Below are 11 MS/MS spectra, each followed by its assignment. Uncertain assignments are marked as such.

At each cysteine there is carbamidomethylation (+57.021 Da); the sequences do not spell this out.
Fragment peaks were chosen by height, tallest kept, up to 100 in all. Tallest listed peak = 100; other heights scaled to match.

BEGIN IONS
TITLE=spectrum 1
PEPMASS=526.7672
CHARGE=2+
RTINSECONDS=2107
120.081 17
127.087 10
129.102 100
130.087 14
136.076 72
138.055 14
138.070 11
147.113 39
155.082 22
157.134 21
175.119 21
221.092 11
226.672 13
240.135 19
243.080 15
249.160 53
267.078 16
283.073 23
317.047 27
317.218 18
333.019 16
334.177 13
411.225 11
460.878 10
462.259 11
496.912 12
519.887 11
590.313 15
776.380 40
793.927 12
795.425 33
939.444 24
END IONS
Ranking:
  IYGESADAVK, probability 0.95
Modified residues: none; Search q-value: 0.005; Protein: RNA-binding protein FXR1 (FXR1, P51114); Protein positions: 264-273; Stretches of unproven order: S5-D7, A8-V9
Ion assignments:
147.113 y1
317.218 y3
590.313 y6
776.380 y8
939.444 y9
334.177 b3
129.102 y1-18
130.087 y1-17
249.160 a2
136.076 imm(Y)

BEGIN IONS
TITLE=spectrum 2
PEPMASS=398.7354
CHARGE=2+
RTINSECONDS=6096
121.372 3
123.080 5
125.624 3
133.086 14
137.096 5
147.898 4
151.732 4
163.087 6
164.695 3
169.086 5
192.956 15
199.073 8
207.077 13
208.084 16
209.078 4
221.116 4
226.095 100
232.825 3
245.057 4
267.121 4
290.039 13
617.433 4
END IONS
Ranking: not identified

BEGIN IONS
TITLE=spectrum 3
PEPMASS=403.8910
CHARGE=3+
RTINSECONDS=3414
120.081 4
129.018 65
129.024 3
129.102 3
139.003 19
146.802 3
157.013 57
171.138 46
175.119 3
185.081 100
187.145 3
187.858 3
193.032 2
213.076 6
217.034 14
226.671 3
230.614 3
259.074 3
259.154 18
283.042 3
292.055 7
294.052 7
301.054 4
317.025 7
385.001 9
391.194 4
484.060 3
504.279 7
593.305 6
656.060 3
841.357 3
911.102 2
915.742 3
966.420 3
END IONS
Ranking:
  HLEAAALLSER, probability 0.45
Ion assignments:
175.119 y1
391.194 y3
504.279 y4
593.305 b6

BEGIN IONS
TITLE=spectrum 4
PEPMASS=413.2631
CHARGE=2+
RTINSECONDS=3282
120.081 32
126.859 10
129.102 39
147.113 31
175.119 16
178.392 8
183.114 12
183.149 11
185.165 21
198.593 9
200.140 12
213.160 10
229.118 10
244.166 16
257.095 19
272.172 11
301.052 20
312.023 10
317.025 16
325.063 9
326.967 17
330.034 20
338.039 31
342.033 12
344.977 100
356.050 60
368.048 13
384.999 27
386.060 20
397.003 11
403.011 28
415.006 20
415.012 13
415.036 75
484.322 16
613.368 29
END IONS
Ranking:
  VIEVLPR, probability 0.45
Ion assignments:
175.119 y1
272.172 y2
484.322 y4
613.368 y5
213.160 b2
185.165 a2

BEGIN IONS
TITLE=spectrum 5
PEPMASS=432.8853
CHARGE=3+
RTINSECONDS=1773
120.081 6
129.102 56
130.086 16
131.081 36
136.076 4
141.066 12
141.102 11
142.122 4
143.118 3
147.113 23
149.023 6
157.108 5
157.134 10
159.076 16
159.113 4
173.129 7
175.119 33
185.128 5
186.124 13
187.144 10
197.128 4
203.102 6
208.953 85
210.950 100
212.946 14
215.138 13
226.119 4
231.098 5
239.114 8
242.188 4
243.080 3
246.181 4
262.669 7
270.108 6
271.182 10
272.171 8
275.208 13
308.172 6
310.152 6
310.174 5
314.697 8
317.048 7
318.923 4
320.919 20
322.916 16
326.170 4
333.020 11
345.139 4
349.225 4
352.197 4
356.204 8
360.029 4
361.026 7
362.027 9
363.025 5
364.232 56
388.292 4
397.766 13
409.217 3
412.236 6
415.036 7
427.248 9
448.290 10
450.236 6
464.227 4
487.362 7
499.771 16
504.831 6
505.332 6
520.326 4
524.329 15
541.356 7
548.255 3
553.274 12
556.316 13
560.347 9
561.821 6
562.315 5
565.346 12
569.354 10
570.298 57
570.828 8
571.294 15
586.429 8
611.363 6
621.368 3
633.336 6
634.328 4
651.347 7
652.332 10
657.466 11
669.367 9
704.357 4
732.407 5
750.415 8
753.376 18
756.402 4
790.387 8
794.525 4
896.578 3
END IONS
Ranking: not identified

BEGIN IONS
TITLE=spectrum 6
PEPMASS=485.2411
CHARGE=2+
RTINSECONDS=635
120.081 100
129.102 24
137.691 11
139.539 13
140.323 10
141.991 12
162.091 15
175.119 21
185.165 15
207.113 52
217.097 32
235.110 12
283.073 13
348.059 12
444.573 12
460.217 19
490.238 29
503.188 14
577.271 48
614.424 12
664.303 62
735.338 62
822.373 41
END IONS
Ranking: unidentified

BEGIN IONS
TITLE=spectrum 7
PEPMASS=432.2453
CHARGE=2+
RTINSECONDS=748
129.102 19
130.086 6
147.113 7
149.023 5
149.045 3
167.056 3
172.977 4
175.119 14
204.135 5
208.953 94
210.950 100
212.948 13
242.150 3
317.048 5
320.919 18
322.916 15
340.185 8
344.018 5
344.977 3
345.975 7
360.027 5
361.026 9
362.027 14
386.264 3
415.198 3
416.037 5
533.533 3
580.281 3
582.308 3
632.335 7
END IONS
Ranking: no confident match

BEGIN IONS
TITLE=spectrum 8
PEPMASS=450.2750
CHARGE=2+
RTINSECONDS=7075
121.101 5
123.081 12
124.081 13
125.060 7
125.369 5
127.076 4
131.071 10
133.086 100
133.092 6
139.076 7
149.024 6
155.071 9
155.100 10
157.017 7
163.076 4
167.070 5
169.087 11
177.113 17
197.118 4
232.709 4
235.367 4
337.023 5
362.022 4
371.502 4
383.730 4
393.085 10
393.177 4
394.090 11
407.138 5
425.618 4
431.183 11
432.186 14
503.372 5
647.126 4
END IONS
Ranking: no reliable match

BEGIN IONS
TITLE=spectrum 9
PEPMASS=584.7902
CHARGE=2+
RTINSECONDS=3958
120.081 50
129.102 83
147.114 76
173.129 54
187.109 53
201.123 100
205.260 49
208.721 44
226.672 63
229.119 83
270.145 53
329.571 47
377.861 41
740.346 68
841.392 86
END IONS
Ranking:
  LDVTSVEDYK, probability 0.90
Modified residues: none; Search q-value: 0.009; Protein: T-complex protein 1 subunit epsilon (CCT5, P48643); Protein positions: 266-275; Stretches of unproven order: L1-D2, S5-Y9
Ion assignments:
147.114 y1
740.346 y6
841.392 y7
229.119 b2
129.102 y1-18
201.123 a2
187.109 int SV

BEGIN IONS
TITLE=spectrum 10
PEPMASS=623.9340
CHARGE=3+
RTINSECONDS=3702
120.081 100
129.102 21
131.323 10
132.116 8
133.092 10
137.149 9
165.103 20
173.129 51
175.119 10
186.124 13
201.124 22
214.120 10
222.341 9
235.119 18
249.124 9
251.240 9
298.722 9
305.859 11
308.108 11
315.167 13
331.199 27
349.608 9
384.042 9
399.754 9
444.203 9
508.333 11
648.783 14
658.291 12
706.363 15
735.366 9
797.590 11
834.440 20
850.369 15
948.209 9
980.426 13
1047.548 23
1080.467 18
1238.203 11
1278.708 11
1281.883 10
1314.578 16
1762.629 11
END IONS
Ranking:
  FCFTPHTEEGCLSER, probability 0.80
Ion assignments:
175.119 y1
850.369 y7
1080.467 y9
1314.578 y11
308.108 b2
648.783 y11-18^2
120.081 imm(F)

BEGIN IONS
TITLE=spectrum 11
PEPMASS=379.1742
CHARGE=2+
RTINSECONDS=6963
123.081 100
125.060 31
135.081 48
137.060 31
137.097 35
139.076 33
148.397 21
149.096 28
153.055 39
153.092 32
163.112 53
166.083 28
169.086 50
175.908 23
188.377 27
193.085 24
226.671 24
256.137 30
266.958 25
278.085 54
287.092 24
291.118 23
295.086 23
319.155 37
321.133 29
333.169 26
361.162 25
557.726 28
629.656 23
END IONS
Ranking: unidentified

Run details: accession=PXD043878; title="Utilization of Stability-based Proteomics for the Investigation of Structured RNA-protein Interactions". Taxonomy: Homo sapiens. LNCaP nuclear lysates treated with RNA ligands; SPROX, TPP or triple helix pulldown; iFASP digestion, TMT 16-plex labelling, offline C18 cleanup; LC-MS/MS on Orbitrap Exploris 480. The sample was digested using trypsin. Note that the data were acquired on Orbitrap Exploris 480 with HCD fragmentation.